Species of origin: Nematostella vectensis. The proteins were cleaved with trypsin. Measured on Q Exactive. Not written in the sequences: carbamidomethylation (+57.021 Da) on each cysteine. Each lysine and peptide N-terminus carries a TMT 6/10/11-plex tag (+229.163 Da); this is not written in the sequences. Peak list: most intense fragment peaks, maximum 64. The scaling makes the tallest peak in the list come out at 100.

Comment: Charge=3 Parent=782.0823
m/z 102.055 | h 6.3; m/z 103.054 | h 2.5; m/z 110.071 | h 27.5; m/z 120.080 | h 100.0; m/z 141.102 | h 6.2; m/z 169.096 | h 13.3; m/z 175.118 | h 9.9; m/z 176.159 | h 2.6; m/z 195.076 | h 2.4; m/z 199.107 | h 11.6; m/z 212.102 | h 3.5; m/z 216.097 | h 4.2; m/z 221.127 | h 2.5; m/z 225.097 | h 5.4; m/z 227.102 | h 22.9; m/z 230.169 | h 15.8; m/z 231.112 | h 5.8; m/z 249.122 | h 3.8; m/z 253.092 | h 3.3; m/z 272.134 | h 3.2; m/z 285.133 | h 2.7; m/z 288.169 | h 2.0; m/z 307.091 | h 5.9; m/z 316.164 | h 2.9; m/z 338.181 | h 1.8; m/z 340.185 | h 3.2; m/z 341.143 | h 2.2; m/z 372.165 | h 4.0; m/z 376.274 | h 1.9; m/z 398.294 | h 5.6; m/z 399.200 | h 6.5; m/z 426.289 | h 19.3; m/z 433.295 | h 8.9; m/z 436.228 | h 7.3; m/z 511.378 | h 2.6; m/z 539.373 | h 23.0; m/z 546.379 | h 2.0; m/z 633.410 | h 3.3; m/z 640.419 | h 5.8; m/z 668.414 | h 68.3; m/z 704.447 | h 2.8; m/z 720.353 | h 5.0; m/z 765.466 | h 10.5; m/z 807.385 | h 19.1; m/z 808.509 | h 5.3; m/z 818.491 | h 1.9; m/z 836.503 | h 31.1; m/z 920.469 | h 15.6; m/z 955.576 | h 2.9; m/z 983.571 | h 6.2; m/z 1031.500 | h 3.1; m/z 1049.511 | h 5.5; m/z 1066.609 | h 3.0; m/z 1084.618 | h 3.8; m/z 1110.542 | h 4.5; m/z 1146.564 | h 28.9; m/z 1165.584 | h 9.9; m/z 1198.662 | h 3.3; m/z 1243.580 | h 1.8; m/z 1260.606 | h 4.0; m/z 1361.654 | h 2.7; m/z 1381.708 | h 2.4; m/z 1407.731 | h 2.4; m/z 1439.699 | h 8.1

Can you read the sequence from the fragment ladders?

Precursor (3+) at m/z 782.0823: neutral mass 2343.225 Da.

The y-ion series, read from the C-terminus, with a start of 19.018 (water plus a proton):
y1 175.118: +156.100 = R
y3 436.228: +261.110 = a gap, perhaps F + N
y5 720.353: +284.125 = a gap, perhaps F + H
y6 807.385: +87.032 = S
y7 920.469: +113.084 = L/I
y8 1049.511: +129.042 = E
y9 1146.564: +97.053 = P
y10 1260.606: +114.042 = N
y11 1361.654: +101.048 = T
Delta (MH+ - last y): 982.58 = a gap (residues unknown)

b series, read from the N-terminus, starting from a proton (1.007):
b2 426.289: +425.282 = a gap, perhaps P + V, after taking off the terminal +229.16
b3 539.373: +113.084 = L/I
b4 668.414: +129.041 = E
b5 765.466: +97.052 = P
b6 836.503: +71.037 = A
b7 983.571: +147.068 = F
b8 1084.618: +101.047 = T
b9 1198.662: +114.044 = N

Combined: [gap 425.282]LEPAFTNPELS[gap 284.125][gap 261.110]R. These steps give only the mass of each gap. Leu and Ile weigh the same, so both are written L.

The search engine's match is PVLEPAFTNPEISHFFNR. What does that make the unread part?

(tmt)-PV weighs 425.284, for the gap of 425.282.
HF weighs 284.127, for the gap of 284.125.
FN weighs 261.111, for the gap of 261.110.
Total: 2343.221 Da calculated, 2343.225 Da from the precursor.

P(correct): 99%
Annotation: imm. E at 102.055, imm. H at 110.071, imm. F at 120.080, int PA-28 at 141.102, int PA at 169.096, y1 at 175.118, int EP-28 at 199.107, int NP at 212.102, int TN at 216.097, int FT-28 at 221.127, int SH at 225.097, int EP at 227.102, whole tag at 230.169, int FT-18 at 231.112, int FT at 249.122, y2-17 at 272.134, int HF at 285.133, int PAF at 316.164, int ISH at 338.181, int LEP at 340.185, int NPE at 341.143, int SHF at 372.165, a2 at 398.294, b2 at 426.289, y3 at 436.228, a3 at 511.378, b3 at 539.373, a4 at 640.419, b4 at 668.414, y5 at 720.353, b5 at 765.466, y6 at 807.385, a6 at 808.509, b6-18 at 818.491, b6 at 836.503, y7 at 920.469, a7 at 955.576, b7 at 983.571, y8-18 at 1031.500, y8 at 1049.511, b8-18 at 1066.609, b8 at 1084.618, y9 at 1146.564, b9 at 1198.662, y10-17 at 1243.580, y10 at 1260.606, y11 at 1361.654, b11-17 at 1407.731